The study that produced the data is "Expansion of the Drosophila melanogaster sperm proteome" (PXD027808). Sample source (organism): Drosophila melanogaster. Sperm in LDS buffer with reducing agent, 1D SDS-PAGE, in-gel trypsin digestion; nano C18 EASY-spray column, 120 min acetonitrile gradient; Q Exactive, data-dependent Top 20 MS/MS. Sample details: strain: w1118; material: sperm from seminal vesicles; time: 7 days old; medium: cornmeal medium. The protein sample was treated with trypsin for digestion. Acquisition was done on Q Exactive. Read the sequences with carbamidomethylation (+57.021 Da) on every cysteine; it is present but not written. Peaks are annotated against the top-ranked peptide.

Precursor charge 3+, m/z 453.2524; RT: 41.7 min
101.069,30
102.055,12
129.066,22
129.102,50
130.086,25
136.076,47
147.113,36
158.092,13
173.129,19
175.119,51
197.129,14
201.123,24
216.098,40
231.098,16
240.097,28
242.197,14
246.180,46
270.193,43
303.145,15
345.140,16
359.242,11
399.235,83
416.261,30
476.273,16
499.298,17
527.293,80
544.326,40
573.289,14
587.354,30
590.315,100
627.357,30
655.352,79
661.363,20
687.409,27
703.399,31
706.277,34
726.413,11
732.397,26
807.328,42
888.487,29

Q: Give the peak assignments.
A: y1 +K at 147.113, y2 +V at 246.180, y4 +TE at 476.273, y5 +N at 590.315, y6 +I at 703.399, b2 +RI at 270.193, b3 +E at 399.235, b4 +Q at 527.293, b5 +Q at 655.352, y1-18 at 129.102, y1-17 at 130.086, y5-17 at 573.289, a2 at 242.197, a4 at 499.298, a5 at 627.357, internal NT at 216.098, internal TE at 231.098, internal NTE at 345.140, Imm-E at 102.055

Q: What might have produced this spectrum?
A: RIEQQINTEVK
Probability correct: 99%
Competing matches: nothing close

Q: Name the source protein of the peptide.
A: AT20528p (CG3213, A9UN17), residues 469 to 479 (other genes whose proteins hold it: 1).